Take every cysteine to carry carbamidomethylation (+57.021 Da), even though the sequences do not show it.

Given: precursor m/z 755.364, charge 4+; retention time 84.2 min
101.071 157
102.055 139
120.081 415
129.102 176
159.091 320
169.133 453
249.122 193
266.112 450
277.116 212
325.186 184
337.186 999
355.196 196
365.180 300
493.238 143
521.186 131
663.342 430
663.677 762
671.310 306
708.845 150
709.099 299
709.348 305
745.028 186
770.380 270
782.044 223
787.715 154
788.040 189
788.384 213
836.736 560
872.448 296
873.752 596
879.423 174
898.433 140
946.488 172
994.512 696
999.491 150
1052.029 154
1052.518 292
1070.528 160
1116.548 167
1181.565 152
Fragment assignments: 1070.528 y10+ | 872.448 y16++ | 994.512 y18++ +PF | 663.342 y18+++ | 1052.029 y19++ +D | 1116.548 y20++ +E | 787.715 y21+++ +E | 836.736 y22+++ +F | 879.423 y23+++ +Q | 708.845 y25++++ +PV | 129.102 y1-H2O+ | 1052.518 y10-H2O+ | 266.112 b3-H2O+ | 365.180 b4-H2O+ | 493.238 b5-H2O+ | 102.055 a1+ | 325.186 internal PVQ | 521.186 internal FEED | 101.071 immonium Q | 120.081 immonium F | 663.677 y18+++ iso1 | 709.099 y25++++ iso1 | 709.348 y25++++ iso2
Interpretation: EGPVQFEEDPFGLDKFLEEAKQHGGSK (prob. 90%)
Modified residues: none
Calculated monoisotopic mass: 3017.4407 Da
Explained intensity: 57%
From protein: SNW domain-containing protein 1 (SNW1, Q13573)
Organism: Homo sapiens
Precursor neutral mass: 3017.427 Da
Residues whose order the peaks leave open: E1-G2, P3-V4, P10-F11, G12-L17, E18-K27

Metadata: Origin (species): Homo sapiens. Conditions of this sample: extract: whole proteome; method: triplex SILAC (light/medium/heavy), basic reversed-phase fractionation, Q Exactive; silac mix: light lenalidomide 1 uM, medium lenalidomide 10 uM, heavy DMSO; fraction: 13. Digestion was done with trypsin. How were the ions fragmented? By HCD.